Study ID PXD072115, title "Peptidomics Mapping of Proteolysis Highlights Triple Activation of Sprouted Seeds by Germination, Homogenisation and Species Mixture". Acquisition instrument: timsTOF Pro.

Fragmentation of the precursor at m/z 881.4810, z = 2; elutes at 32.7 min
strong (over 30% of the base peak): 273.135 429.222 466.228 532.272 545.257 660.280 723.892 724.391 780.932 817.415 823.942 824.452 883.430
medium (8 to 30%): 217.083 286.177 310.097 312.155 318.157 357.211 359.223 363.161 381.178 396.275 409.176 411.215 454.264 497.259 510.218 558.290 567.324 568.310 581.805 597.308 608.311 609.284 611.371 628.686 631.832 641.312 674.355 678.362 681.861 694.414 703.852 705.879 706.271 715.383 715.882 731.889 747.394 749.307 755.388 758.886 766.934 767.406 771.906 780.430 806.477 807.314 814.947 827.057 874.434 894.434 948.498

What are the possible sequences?
1. IATPANWKPGDPVVISP	99%

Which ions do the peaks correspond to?
724.39: b14²⁺ isotope | 723.89: b14²⁺ | 780.93: b15²⁺ isotope | 823.94: b16²⁺ | 674.36: b13²⁺ | 780.43: b15²⁺ | 568.31: b6 | 454.26: b5 | 715.88: b14-NH3²⁺ isotope | 771.91: b15-NH3²⁺ | 681.86: y13-NH3²⁺ | 814.95: b16-H2O²⁺ | 715.38: b14-NH3²⁺ | 286.18: b3 | 611.37: y6